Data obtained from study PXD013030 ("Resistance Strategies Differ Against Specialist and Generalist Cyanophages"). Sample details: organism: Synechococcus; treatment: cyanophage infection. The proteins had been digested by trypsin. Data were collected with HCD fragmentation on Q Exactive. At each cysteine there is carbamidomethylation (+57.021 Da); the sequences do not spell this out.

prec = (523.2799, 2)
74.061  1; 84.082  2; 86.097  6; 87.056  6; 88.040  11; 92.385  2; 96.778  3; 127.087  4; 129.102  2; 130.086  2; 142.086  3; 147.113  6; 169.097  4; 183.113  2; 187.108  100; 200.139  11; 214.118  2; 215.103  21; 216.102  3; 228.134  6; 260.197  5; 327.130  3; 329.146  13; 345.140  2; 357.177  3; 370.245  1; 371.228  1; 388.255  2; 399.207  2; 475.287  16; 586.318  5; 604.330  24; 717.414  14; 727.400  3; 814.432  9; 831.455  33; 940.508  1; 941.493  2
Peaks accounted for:
- 84.082: imm. K-NH3
- 86.097: imm. L/I
- 87.056: imm. N
- 88.040: a1
- 129.102: y1-H2O
- 130.086: y1-NH3
- 147.113: y1
- 187.108: a2
- 200.139: int. NL-CO
- 214.118: int. VN
- 215.103: b2
- 228.134: int. NL
- 260.197: y2
- 327.130: int. ESQ-H2O
- 329.146: b3
- 345.140: int. ESQ
- 357.177: int. NLE
- 370.245: y3-H2O
- 371.228: y3-NH3
- 388.255: y3
- 475.287: y4
- 586.318: y5-H2O
- 604.330: y5
- 717.414: y6
- 814.432: y7-NH3
- 831.455: y7
Sequence: DVNLESQLK, 99%
Modified residues: none
Formula: C44H76N12O17
Calculated monoisotopic mass: 1044.5451 Da
Mass error: +0.1 ppm
Bond coverage: 7 of 8
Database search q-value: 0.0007
Observed mass: 1044.545 Da